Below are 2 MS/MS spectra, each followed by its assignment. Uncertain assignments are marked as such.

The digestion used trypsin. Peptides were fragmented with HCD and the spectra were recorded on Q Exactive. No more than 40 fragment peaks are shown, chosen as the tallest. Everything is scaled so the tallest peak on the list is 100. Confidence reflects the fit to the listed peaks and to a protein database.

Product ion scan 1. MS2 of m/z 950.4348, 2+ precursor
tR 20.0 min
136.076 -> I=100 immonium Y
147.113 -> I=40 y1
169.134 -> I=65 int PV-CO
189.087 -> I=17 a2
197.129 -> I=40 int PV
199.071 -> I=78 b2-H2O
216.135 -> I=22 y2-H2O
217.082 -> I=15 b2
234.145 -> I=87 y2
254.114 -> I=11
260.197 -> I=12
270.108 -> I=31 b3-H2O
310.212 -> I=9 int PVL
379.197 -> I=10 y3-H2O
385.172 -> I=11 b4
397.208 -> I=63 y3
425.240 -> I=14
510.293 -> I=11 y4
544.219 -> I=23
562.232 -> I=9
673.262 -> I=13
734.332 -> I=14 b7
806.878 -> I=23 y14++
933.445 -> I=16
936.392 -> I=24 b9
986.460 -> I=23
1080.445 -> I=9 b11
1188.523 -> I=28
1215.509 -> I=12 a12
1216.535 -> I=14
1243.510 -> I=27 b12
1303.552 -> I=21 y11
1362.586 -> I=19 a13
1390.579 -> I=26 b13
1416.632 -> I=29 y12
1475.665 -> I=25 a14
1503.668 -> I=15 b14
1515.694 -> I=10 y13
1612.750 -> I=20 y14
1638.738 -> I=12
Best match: DTAPVLDSDGSYFIYSK and a sodium ion in place of a proton (+21.982 Da), position not fixed by the fragments
Chance of being right: 0.90
Also possible: none

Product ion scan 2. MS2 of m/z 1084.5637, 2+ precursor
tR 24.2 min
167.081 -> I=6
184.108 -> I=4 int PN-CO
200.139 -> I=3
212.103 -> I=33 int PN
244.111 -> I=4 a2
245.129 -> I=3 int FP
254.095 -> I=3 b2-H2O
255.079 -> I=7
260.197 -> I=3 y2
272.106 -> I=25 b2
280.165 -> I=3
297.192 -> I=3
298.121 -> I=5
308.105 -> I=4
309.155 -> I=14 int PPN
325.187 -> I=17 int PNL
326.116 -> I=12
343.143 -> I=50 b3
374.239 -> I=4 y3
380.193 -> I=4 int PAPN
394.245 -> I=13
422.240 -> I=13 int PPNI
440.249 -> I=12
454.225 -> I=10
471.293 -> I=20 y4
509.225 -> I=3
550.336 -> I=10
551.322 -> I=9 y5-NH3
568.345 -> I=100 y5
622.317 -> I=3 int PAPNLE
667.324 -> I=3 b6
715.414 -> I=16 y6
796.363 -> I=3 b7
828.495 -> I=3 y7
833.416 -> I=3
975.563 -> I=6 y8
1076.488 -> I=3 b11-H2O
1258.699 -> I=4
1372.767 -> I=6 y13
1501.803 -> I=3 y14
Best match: C(pam)PAPNLEGGPSVFIFPPNIK
Chance of being right: 0.75
Also possible: none